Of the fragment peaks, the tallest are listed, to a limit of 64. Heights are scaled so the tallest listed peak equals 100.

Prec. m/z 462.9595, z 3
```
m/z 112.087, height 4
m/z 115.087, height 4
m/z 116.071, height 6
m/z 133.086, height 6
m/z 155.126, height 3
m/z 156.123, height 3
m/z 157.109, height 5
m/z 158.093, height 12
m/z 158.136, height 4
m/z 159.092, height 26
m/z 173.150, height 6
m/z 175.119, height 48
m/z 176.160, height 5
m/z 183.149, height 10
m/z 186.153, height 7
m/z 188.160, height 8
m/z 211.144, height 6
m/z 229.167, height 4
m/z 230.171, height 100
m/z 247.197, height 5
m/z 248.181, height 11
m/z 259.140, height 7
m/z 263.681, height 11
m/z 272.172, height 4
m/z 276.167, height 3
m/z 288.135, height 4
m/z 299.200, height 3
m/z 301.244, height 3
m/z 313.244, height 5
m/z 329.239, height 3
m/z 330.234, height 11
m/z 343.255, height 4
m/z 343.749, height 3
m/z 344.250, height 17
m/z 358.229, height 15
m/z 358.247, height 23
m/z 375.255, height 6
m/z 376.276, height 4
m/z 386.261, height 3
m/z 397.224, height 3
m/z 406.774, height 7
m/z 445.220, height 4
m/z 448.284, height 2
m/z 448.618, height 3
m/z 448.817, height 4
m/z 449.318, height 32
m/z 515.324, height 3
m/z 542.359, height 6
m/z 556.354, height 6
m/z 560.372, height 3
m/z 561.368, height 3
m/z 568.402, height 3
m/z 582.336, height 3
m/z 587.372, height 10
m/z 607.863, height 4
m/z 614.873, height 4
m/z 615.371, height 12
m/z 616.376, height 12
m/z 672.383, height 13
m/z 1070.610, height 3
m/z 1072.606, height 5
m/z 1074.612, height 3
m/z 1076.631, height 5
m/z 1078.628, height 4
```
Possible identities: {"[+229.1629]-QK[+229.1629]PIWTR": "probable"}
Chemical formula: C59[13C]8H109N15[15N]2O14
Theoretical neutral mass: 1385.8549 Da
Explained intensity: 52%
Cleavages seen: 5 of 6
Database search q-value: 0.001
Measured neutral mass: 1385.857 Da
Order not shown by the fragments: I4-W5
Matched peaks:
y1 175.119
y2 276.167
y5 672.383
y6++ 515.324
b1 358.229
b2++ 358.247
b3++ 406.774
b5++ 556.354
y1-H2O 157.109
y1-NH3 158.093
y2-NH3 259.140
y3-NH3 445.220
a1 330.234
internal PIW 397.224
internal K[+229.1629]PI 568.402
Imm-R-NH3 112.087
Imm-W 159.092
intact tag 230.171

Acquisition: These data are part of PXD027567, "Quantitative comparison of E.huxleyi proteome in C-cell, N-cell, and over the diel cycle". The sample was sourced from Emiliania huxleyi. The protease used was trypsin. Instrument: Q Exactive HF; fragmentation: HCD.